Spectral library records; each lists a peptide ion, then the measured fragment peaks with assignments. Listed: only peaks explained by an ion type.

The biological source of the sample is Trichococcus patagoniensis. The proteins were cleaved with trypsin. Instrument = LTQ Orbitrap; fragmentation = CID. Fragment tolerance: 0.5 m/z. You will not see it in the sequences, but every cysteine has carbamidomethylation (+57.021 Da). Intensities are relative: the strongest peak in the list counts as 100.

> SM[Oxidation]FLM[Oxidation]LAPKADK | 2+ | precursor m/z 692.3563
558.21(100%) (y5);575.37(33%) (y10²⁺)
742.17(28%) (y7);755.00(21%) (b6)
808.14(30%) (b7-H2O);825.98(71%) (b7)
826.99(20%) (b7 iso1);889.30(63%) (y8)
890.32(17%) (y8 iso1);1002.51(24%) (y9)
1003.34(11%) (y9 iso1);1149.38(38%) (y10)
1150.43(16%) (y10 iso1);1237.23(23%) (b11)
1238.14(11%) (b11 iso1)
Match probability: 0.99

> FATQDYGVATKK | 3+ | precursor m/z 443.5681
191.14(4%) (a2);219.25(14%) (b2)
363.92(9%) (b6²⁺);376.13(4%) (y3)
383.65(31%) (y7²⁺);447.32(16%) (y4)
505.23(9%) (y9²⁺);546.98(10%) (y10-H2O²⁺)
555.65(100%) (y10²⁺);591.29(20%) (y11²⁺)
Match probability: 0.99

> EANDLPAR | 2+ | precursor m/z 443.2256
175.20(4%) (y1);246.21(4%) (y2)
297.16(3%) (b3-H2O);343.19(100%) (y3)
412.06(35%) (b4-H2O);433.86(72%) (prec-H2O²⁺)
456.27(20%) (y4);554.22(21%) (y5-NH3)
571.36(6%) (y5);685.32(7%) (y6)
711.44(3%) (b7)
Match probability: 0.99

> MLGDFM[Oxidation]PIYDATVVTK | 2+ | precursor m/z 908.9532
347.10(5%) (y3);563.97(5%) (b5)
618.01(5%) (y6);627.11(2%) (y11²⁺)
683.11(2%) (a6);693.03(8%) (b6-H2O)
710.92(22%) (b6);786.78(4%) (y14²⁺)
843.16(2%) (y15²⁺);896.34(10%) (y8)
1066.16(5%) (b9-H2O);1106.33(100%) (y10)
1107.17(3%) (y10 iso1);1199.22(7%) (b10)
1253.54(19%) (y11);1400.45(11%) (y12)
1401.29(2%) (y12 iso1);1515.44(5%) (y13)
1572.52(8%) (y14)
Match probability: 0.99

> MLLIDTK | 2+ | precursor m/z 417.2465
217.02(83%) (a2);245.12(53%) (b2)
248.17(33%) (y2);330.23(8%) (a3)
358.28(8%) (b3);471.10(10%) (b4)
476.22(37%) (y4);589.37(100%) (y5)
Match probability: 0.98

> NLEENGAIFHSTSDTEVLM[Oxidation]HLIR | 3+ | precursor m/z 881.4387
399.76(5%) (y6²⁺);711.24(5%) (b7-NH3)
759.48(15%) (y13²⁺);798.38(12%) (y6)
799.78(16%) (b15-H2O²⁺ or y21-H2O³⁺);805.77(31%) (y21³⁺)
827.92(5%) (y14²⁺);843.61(11%) (y22³⁺)
897.59(8%) (y7);901.57(33%) (y15²⁺)
958.15(26%) (y16²⁺);993.30(13%) (y17²⁺)
1022.42(9%) (y18²⁺);1079.02(58%) (y19²⁺)
1143.64(79%) (y20²⁺);1199.28(13%) (y21-H2O²⁺)
1208.21(100%) (y21²⁺);1234.93(19%) (b22²⁺)
Match probability: 0.99